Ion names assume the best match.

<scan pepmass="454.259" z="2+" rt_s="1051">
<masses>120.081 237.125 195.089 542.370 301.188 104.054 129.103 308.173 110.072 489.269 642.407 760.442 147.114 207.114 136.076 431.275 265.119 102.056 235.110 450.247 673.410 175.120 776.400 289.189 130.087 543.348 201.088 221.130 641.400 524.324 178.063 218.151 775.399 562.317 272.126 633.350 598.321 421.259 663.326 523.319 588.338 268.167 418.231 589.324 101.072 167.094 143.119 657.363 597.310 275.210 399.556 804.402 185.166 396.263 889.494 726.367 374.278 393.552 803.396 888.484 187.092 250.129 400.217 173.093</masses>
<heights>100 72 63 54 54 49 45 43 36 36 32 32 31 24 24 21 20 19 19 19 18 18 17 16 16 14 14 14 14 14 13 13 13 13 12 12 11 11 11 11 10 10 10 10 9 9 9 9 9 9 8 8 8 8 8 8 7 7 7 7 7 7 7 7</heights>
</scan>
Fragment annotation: 147.114 is y1 +K, 275.210 is y2 +K, 374.278 is y3 +V, 542.370 is y5 +PA, 673.410 is y6 +M, 760.442 is y7 +S, 235.110 is b2 +FS, 129.103 is y1-18, 130.087 is y1-17, 207.114 is a2, 268.167 is int(PAV), 396.263 is int(PAVK), 104.054 is Imm-M, 120.081 is Imm-F
Assignment: FSMPAVKK
Confidence: 99%
Formula: C42H70N10O10S; Calculated monoisotopic mass: 906.4997 Da; Matched intensity: 33%; Bond coverage: 6 of 7; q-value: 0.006; Protein match: Mobilization protein (C3Y92_20595, A0A4P6HVX8); Location: 68-75; Neutral mass: 906.503 Da

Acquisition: The sample: material: cells; genotype: wild type; treatment: electron donor: methanol; dose: 20 mM; medium: sulfate basal medium with cobalt and vitamin B12; time: mid-exponential phase. Proteins were cut into peptides with trypsin. Peptides were fragmented with HCD and the spectra were recorded on Orbitrap Exploris 480.